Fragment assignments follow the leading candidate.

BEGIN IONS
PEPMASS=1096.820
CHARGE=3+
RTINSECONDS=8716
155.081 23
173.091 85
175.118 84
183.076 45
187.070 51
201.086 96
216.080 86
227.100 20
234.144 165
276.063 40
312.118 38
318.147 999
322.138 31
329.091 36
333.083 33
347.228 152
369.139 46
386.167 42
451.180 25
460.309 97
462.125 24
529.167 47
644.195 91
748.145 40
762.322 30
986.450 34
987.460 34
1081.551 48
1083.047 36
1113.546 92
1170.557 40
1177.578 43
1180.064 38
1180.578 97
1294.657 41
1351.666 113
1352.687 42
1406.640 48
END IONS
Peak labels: 234.144 [y2] | 347.228 [y3] | 460.309 [y4] | 1294.657 [y14] | 1351.666 [y15] | 1113.546 [y23^2] | 1177.578 [y24^2] | 201.086 [b2] | 1081.551 [y23-CH4SO^2] | 183.076 [b2-H2O] | 312.118 [b3-H2O] | 369.139 [b4-H2O] | 529.167 [b5-H2O] | 644.195 [b6-H2O] | 173.091 [a2] | 333.083 [GC[+57.0215]D internal] | 462.125 [EGC[+57.0215]D internal]
Match: EAEGC[+57.0215]DC[+57.0215]LQGFTMTHSLGGGTGSGM[+15.9949]GTLLISK [good]
Elemental formula: C134H218N38O50S4; Theoretical neutral mass: 3287.4567 Da; Explained intensity: 40%; Residues the ladder does not order: E1-A2, E3-L8, G10-L17, G19-L28, S31-K32

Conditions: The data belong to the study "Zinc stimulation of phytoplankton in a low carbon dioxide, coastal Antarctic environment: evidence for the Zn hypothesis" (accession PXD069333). Conditions of this sample: organism: marine phytoplankton community (marine metagenome); material: seawater particulate biomass on GFF filter; setting: coastal Antarctic surface ocean, shipboard incubation; treatment: unamended control. The digest was prepared with trypsin. These spectra were measured on Orbitrap Fusion.